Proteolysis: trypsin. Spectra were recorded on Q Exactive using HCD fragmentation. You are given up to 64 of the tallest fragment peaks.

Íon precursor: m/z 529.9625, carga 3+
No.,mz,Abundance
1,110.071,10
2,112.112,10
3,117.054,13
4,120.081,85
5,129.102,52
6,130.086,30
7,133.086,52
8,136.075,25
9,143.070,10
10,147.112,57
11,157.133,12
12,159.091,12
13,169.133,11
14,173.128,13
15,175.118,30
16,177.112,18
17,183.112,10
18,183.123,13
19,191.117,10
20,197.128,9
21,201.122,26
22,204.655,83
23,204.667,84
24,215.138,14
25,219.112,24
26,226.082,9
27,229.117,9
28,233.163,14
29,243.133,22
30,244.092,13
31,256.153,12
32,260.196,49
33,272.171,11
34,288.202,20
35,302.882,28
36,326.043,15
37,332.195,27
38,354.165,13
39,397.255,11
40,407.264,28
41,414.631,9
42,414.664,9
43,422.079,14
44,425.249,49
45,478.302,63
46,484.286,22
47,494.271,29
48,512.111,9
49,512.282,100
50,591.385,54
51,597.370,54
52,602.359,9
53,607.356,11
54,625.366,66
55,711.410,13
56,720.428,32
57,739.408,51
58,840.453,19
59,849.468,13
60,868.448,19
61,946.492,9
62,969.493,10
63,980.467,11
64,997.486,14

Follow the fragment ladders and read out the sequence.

Precursor m/z 529.9625, charge 3+, neutral mass 1586.866 Da.

Start at 19.018 (water plus a proton) and follow the y series from the C-terminus:
y1 147.112: +128.094 = K
y2 260.196: +113.084 = L/I
y3 407.264: +147.068 = F
y4 478.302: +71.038 = A
y5 591.385: +113.083 = L/I
y6 720.428: +129.043 = E
y7 849.468: +129.040 = E
Final y -> MH+: 738.40 = residues not identified by this step

b fragments, read from the N-terminus, starting with one proton (1.007):
b1 183.123: +182.116 = R with the terminal +26.02
b3 425.249: +242.126 = a gap that fits E + L/I, or K + N (order open)
b4 512.282: +87.033 = S
b5 625.366: +113.084 = L/I
b6 739.408: +114.042 = N
b7 868.448: +129.040 = E
b8 997.486: +129.038 = E

Together the steps give [Delta:H(2)C(2)]-R[gap 242.126]SLNEELAFLK, with each open stretch written as its mass. L = Leu or Ile.

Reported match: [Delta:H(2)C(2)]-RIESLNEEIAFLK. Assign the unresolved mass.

242.126 Da is IE, whose residues add up to 242.127.
Total: 1586.867 Da calculated, 1586.866 Da from the precursor.

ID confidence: high, 90%
Fragment matches:
120.081: imm F
129.102: y1-H2O
130.086: y1-NH3
147.112: y1
173.128: int SL-CO
183.112: int SL-H2O
183.123: b1
191.117: int AF-CO
201.122: int SL
215.138: int IE-CO
219.112: int AF
226.082: int NE-H2O
243.133: int IE
244.092: int NE
260.196: y2
332.195: int IAF
397.255: a3
407.264: y3
425.249: b3
478.302: y4
484.286: a4
494.271: b4-H2O
512.282: b4
591.385: y5
597.370: a5
607.356: b5-H2O
625.366: b5
711.410: a6
720.428: y6
739.408: b6
840.453: a7
849.468: y7
868.448: b7
946.492: y8-NH3
969.493: a8
980.467: b8-NH3
997.486: b8